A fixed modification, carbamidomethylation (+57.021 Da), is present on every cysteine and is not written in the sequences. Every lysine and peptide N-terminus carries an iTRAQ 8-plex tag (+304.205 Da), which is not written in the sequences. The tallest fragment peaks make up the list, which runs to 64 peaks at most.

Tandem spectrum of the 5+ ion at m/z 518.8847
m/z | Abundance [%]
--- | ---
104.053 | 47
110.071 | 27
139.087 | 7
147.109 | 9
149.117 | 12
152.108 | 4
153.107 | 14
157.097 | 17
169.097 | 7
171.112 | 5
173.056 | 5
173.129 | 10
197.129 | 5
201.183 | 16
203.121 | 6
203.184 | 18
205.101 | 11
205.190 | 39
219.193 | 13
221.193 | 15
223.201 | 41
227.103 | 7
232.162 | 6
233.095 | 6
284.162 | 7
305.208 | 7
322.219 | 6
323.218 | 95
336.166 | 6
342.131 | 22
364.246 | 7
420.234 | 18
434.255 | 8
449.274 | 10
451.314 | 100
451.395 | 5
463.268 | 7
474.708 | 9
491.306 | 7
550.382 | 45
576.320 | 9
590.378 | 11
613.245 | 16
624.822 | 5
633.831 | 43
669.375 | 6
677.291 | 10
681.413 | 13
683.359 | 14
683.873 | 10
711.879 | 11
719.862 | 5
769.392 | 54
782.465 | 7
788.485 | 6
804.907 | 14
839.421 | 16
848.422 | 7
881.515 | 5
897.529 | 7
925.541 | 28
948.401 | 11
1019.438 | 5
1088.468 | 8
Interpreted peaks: imm M (104.053), imm H (110.071), internal VG (157.097), internal GD (173.056), internal TM-CO (205.101), internal PE (227.103), internal TM (233.095), internal PTH (336.166), y1 (451.314), b6²⁺ (463.268), b2 (491.306), y2 (550.382), b8²⁺ (576.320), b3 (590.378), internal PEDVGD (613.245), b9-H2O²⁺ (624.822), b9²⁺ (633.831), y3 (681.413), b10²⁺ (683.359), b11²⁺ (711.879), b12²⁺ (769.392), y4 (782.465), b5 (788.485), b13²⁺ (804.907), b14-H2O²⁺ (839.421), b14²⁺ (848.422), b6 (925.541)
Top hit: VSVPTHPEDVGDASLTMVK 99%
Mods: only the fixed ones
Chemical formula: C99[13C]14H188N28[15N]2O36S
Error: -2.4 ppm
Explained intensity: 52%
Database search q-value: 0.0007

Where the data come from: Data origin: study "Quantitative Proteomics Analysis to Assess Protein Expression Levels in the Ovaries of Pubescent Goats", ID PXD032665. This one is from Capra hircus. Recorded for this sample: strain: Anhui white goat; material: ovary; itraq mix: prepubertal and pubertal ovaries. Proteolytic enzyme: trypsin. MS/MS acquired on Q Exactive HF.